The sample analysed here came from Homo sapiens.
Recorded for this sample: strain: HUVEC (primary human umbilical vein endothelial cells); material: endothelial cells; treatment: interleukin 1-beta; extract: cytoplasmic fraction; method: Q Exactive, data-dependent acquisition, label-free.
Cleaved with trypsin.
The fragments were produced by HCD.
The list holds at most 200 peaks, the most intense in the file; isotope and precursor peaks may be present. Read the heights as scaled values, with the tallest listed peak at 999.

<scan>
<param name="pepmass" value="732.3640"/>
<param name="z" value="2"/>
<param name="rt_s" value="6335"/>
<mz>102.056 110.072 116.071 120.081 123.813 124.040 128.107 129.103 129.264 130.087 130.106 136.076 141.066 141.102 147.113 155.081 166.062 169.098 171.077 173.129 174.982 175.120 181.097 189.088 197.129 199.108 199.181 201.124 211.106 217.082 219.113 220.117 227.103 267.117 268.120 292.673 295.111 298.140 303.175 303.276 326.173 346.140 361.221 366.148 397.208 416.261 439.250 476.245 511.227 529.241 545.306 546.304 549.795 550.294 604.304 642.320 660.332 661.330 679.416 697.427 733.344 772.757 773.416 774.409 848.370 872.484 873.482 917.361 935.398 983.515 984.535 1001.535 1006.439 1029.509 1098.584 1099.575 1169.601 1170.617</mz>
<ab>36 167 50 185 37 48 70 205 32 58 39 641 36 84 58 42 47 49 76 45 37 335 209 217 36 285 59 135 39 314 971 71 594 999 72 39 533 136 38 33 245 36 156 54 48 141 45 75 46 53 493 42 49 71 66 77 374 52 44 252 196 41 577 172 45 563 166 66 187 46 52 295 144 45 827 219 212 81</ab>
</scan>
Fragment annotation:
ion	m/z
Imm-E	102.056
Imm-Y	136.076
internal-AP-CO	141.102
internal-AP	169.098
y1	175.120
internal-PE-CO	199.108
internal-PE	227.103
a2	267.117
a2 M+1	268.120
b2	295.111
internal-APE	298.140
internal-PEV	326.173
b3	366.148
internal-APEV	397.208
y3	416.261
y4	545.306
y4 M+1	546.304
y9^2+	549.795
y5-H2O	642.320
y5	660.332
y5 M+1	661.330
y6	773.416
y7	872.484
y7 M+1	873.482
y8-H2O	983.515
y8	1001.535
y9	1098.584
y10	1169.601
Best match: YMAPEVLDEQIR, very high
Modifications: none; Chemical formula: C64H102N16O21S; Explained intensity: 59%; Cleavages seen: 9 of 11; Source protein: Activin receptor type-1-like (ACVRL1, P37023); Neutral mass: 1462.713 Da